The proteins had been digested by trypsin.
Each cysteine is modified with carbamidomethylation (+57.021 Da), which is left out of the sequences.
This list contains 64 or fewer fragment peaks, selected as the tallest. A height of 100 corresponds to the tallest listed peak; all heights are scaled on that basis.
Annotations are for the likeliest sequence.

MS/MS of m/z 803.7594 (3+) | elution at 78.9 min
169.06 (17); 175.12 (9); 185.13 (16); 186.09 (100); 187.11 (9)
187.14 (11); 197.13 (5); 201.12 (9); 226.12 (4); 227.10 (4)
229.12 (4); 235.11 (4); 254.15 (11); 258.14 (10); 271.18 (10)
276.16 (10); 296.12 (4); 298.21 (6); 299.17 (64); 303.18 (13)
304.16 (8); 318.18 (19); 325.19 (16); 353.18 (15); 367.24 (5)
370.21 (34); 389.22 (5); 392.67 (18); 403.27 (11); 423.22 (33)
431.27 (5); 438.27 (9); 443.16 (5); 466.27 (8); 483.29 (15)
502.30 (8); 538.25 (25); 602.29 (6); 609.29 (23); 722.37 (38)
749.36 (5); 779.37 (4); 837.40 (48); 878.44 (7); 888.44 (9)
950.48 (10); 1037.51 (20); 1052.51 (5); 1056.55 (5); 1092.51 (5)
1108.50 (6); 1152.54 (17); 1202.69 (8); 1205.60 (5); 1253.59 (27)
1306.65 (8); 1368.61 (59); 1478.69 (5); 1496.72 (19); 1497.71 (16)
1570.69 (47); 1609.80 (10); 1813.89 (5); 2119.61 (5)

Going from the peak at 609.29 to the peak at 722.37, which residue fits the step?
Taking the difference yields 113.08, in agreement with leucine or isoleucine (L/I), residue mass 113.08.

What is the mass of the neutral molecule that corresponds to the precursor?
That works out to 2408.256 Da: (m/z − 1.00728) × 3.

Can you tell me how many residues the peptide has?
A total of 22 residues.

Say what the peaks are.
b2-NH3 = 169.06; IA internal = 185.13; b2 = 186.09; SL internal = 201.12; LD internal = 229.12; y2-H2O = 258.14; a3 = 271.18; y2 = 276.16; IAI internal = 298.21; b3 = 299.17; LGF internal = 318.18; b4-NH3 = 353.18; b4 = 370.21; y3 = 423.22; ILGF internal = 431.27; b5-NH3 = 466.27; b5 = 483.29; y4 = 538.25; y5 = 609.29; y6 = 722.37; y7 = 837.40; y8 = 950.48; y9 = 1037.51; y10 = 1152.54; y11 = 1253.59; y12 = 1368.61; y13-H2O = 1478.69; y13 = 1496.72; y14 = 1609.80; y16 = 1813.89

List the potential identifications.
1. ANIAILGFIKDTDSLDLADFEK | very strong

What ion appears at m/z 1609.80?
The annotation at m/z 1609.80 is y14, which stands for the last 14 residues (IKDTDSLDLADFEK), charge 1+.

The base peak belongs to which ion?
Ion: b2. m/z: 186.09. Corresponds to the first 2 residues (AN), charge 1+.

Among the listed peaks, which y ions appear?
y2, y3, y4, y5, y6, y7, y8, y9, y10, y11, y12, y13, y14 and y16.